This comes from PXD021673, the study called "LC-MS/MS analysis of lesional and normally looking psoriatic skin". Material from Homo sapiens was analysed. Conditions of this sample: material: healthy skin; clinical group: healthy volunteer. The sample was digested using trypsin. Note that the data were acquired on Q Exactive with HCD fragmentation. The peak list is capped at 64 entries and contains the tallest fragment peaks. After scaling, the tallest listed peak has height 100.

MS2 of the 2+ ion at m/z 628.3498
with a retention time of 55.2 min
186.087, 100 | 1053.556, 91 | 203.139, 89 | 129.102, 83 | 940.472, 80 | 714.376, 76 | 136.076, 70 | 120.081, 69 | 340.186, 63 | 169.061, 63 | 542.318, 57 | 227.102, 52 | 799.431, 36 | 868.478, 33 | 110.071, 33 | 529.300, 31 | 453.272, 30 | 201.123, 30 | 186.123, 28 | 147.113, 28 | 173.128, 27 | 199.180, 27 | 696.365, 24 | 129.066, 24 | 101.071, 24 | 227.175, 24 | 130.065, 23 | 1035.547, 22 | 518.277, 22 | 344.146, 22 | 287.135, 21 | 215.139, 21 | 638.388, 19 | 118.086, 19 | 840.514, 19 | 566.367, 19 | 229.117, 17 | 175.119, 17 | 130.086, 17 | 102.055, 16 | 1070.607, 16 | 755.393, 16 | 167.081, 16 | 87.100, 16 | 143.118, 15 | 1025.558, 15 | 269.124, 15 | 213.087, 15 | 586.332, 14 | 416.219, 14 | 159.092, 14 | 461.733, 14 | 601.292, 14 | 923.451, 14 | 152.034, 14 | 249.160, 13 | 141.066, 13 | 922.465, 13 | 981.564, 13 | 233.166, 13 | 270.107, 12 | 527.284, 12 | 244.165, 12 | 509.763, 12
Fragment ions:
immonium Q	101.071
immonium E	102.055
b2-NH3	169.061
b2	186.087
int(GK)	186.123
int(LL-CO)	199.180
y2	203.139
int(PE)	227.102
int(LL)	227.175
b3-H2O	269.124
b3-NH3	270.107
b3	287.135
int(IPE)	340.186
int(IPEL)	453.272
b9-H2O^2+	461.733
b10-H2O^2+	518.277
b10^2+	527.284
y5	542.318
b6	601.292
b7-H2O	696.365
b7	714.376
y8	840.514
b9-H2O	922.465
b9-NH3	923.451
b9	940.472
a10	1025.558
b10-H2O	1035.547
b10	1053.556
y10	1070.607
Leading candidate: GQTEGKIPELLA
How sure: confident
Could also be: none close
Elemental formula: C55H94N14O19; Intensity explained: 55%; From protein: Leukocyte elastase inhibitor (SERPINB1, P30740); Position in protein: 138-149; Residues the ladder does not order: G1-Q2, G5-K6, P8-E9, L11-A12